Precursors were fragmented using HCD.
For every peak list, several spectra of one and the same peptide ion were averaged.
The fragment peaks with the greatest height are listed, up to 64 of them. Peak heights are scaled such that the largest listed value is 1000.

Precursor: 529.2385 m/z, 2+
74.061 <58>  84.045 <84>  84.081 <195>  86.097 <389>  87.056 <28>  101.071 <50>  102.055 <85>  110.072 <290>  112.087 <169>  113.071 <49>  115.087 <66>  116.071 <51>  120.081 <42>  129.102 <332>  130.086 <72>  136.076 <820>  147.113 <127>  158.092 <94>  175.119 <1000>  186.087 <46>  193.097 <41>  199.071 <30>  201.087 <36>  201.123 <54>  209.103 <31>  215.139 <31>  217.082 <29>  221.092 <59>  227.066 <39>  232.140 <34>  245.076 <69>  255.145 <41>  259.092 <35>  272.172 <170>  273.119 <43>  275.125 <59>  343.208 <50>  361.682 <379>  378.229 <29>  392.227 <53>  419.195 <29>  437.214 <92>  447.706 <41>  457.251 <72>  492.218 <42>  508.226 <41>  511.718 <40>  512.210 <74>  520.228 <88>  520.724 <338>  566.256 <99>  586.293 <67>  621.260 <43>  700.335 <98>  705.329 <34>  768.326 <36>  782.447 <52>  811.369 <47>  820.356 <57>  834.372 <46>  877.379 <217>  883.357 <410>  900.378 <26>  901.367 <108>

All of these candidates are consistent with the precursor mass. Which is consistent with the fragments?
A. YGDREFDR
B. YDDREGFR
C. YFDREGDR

Choose A, YGDREFDR. Count of matched b and y ions: 11 for A, 3 for B and 4 for C.

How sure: high
Peaks accounted for:
84.045  immonium E-H2O
102.055  immonium E
112.087  immonium R-NH3
120.081  immonium F
136.076  immonium Y
158.092  y1-NH3
175.119  y1
193.097  a2
221.092  b2
273.119  y2-NH3
361.682  y5++
419.195  y6++
437.214  y3
447.706  y7++
492.218  b4
520.228  prec-H2O++
520.724  prec-NH3++
566.256  y4
621.260  b5
705.329  y5-NH3
768.326  b6
820.356  y6-NH3
877.379  y7-NH3
883.357  b7